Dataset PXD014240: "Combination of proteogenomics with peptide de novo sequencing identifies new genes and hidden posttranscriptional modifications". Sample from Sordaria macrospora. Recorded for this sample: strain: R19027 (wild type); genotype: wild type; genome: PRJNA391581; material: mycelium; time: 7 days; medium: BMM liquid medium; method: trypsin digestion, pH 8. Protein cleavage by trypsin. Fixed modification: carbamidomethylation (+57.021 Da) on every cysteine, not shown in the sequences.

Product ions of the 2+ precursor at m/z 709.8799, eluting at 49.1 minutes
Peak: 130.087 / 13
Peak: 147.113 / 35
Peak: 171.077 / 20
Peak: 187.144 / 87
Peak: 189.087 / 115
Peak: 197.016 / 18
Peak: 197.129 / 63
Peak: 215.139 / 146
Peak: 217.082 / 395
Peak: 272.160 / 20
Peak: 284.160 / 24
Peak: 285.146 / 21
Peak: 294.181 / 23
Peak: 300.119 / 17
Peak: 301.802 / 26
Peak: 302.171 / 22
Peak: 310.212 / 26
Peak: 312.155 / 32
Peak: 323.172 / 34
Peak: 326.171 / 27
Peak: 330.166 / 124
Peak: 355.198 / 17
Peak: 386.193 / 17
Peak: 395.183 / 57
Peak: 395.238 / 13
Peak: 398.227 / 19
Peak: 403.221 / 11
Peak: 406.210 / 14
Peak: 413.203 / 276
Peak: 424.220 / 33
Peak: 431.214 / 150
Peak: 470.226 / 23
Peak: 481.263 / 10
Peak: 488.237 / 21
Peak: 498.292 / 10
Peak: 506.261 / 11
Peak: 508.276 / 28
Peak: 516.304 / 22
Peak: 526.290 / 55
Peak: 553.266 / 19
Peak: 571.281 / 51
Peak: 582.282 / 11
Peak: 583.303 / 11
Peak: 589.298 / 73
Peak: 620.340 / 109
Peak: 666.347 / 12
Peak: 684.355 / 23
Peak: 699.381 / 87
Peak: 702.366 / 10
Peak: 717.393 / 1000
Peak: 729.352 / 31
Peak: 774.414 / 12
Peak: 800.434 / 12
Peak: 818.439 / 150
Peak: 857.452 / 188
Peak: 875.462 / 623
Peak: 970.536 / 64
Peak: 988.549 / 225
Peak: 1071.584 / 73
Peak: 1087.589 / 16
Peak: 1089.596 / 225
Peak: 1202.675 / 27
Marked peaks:
147.11 → y1 +K
294.18 → y2 +F
620.34 → y5 +PQT
717.39 → y6 +P
818.44 → y7 +T
875.46 → y8 +G
988.55 → y9 +L
1089.60 → y10 +T
1202.68 → y11 +I
217.08 → b2 +SE
330.17 → b3 +I
431.21 → b4 +T
702.37 → b7 +LGT
130.09 → y1-17
506.26 → y4-17
699.38 → y6-18
800.43 → y7-18
857.45 → y8-18
970.54 → y9-18
1071.58 → y10-18
312.16 → b3-18
413.20 → b4-18
526.29 → b5-18
583.30 → b6-18
684.36 → b7-18
189.09 → a2
302.17 → a3
403.22 → a4
187.14 → int IT-28
197.13 → int IT-18
215.14 → int IT
272.16 → int TLG
323.17 → int PPQ
424.22 → int TPPQ
Candidate: SEITLGTPPQTFK - confident
Modifications: none; Molecular formula: C64H103N15O21; Precursor mass error: -0.0 ppm; Matched intensity: 87%; Bond coverage: 9 of 12; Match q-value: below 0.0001; From protein: Peptidase A1 domain-containing protein (SMACR_03712, A0A8S8ZYK3); Residues: 87-99; Organism: Sordaria macrospora; Observed mass: 1417.745 Da; Order taken from the database: S1-E2, P9-T11